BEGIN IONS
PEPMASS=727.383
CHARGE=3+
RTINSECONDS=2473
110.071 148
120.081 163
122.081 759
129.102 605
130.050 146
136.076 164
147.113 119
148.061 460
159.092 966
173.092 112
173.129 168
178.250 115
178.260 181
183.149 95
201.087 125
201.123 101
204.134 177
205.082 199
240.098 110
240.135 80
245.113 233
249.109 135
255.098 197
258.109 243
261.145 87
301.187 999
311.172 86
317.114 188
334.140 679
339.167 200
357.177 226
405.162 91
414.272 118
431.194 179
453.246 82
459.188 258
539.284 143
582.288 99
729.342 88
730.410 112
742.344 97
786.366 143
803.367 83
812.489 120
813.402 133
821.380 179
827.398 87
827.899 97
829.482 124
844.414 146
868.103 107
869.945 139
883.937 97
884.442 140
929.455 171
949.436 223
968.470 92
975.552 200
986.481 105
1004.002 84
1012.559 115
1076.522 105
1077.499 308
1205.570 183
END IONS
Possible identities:
#1 EAMRWFQQKYDGIILPGK (99%)
PTMs: none | Monoisotopic mass: 2179.1248 Da | Explained intensity: 41% | Bond coverage: 12 of 17 | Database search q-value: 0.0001 | Species: Homo sapiens | Observed mass: 2179.127 Da | Residues the ladder does not order: E1-A2, M3-F6, G12-I13
Peak identities:
301.187 y3
159.092 imm(W)
129.102 y1-18
1077.499 b8
949.436 b7
975.552 y9
821.380 b6
204.134 y2
136.076 imm(Y)
120.081 imm(F)
884.442 b14(2+) isotope
201.087 b2
812.489 y8
147.113 y1
414.272 y4
173.092 a2
883.937 b14(2+)
742.344 b11(2+)
827.899 b13(2+) isotope
827.398 b13(2+)
803.367 b6-18

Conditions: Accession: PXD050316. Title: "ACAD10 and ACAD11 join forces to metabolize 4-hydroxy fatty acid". Sample from Homo sapiens. HA/SBP-tagged ACAD10 affinity-purified from HepG2 lysate with anti-HA or streptavidin beads; S-Trap digestion with trypsin/LysC; nano-LC reversed-phase C18 gradient; Orbitrap Fusion Lumos DDA with HCD, Orbitrap MS1/MS2; Proteome Discoverer Sequest search. Experimental condition: material: cell lysate affinity pull-down; extract: anti-HA pull-down. Setup: Orbitrap Fusion Lumos, HCD.